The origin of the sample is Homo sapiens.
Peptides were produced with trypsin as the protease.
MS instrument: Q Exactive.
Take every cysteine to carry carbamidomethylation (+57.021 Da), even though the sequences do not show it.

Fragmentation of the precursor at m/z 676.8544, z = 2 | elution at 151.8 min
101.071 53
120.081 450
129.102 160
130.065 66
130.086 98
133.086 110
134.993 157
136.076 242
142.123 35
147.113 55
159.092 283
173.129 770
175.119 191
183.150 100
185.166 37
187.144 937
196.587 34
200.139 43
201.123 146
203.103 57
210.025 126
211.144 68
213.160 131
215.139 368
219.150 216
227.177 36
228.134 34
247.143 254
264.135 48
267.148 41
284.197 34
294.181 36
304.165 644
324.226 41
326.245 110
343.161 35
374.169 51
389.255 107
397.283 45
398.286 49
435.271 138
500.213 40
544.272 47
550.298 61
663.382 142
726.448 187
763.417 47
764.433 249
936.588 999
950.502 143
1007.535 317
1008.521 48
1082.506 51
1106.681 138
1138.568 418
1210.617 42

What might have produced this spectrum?
TIMGWTLDFLR
Probability: 0.99

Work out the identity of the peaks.
immonium F at 120.081, immonium W at 159.092, y(1) at 175.119, a(2) at 187.144, b(2) at 215.139, y(3) at 435.271, y(4) at 550.298, y(5) at 663.382, y(6) at 764.433, y(7) at 950.502, y(8) at 1007.535, y(9) at 1138.568

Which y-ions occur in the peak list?
y1, y3, y4, y5, y6, y7, y8 and y9.

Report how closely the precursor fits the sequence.
Using the theoretical m/z of 676.8552, one obtains an error of -1.2 ppm.

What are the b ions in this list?
b2.